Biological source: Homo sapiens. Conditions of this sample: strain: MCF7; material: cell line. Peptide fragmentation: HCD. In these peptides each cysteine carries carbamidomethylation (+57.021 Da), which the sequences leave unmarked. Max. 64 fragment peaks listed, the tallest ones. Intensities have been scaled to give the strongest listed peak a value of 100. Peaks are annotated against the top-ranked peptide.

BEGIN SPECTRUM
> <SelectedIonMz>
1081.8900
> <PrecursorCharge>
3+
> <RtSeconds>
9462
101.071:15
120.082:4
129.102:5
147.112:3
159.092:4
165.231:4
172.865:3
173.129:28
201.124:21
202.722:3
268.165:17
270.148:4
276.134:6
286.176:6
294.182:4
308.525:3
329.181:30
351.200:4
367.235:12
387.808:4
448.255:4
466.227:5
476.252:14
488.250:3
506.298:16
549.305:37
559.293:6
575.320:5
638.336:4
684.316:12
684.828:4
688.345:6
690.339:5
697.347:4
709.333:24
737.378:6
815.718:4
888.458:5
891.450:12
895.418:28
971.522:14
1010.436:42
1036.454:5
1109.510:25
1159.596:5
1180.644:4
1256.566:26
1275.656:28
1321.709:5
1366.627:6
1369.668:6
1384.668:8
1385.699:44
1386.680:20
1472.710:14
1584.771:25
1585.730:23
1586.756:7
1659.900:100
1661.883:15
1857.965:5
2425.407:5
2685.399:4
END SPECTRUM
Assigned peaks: 147.112 -> y1 +K; 294.182 -> y2 +F; 351.200 -> y3 +G; 549.305 -> y5 +PT; 709.333 -> y6 +C; 895.418 -> y7 +W; 1010.436 -> y8 +D; 1109.510 -> y9 +V; 1256.566 -> y10 +F; 129.102 -> y1-H2O; 1366.627 -> y11-H2O; 684.316 -> y11-NH3²⁺; 1386.680 -> y25-H2O²⁺; 268.165 -> b5-H2O²⁺; 101.071 -> immonium Q; 120.082 -> immonium F; 159.092 -> immonium W
Putative peptide: VPKEVNAAIAATKSRHSVQFVDWCPTGFK, probable, 90%
Formula: C146H227N41O41S | Calculated monoisotopic mass: 3242.6659 Da | Error: -5.5 ppm | Share of listed intensity explained: 33% | Bond coverage: 9 of 28 | Measured neutral mass: 3242.648 Da | Order not fixed by the main ion series: V1-Q19, P25-T26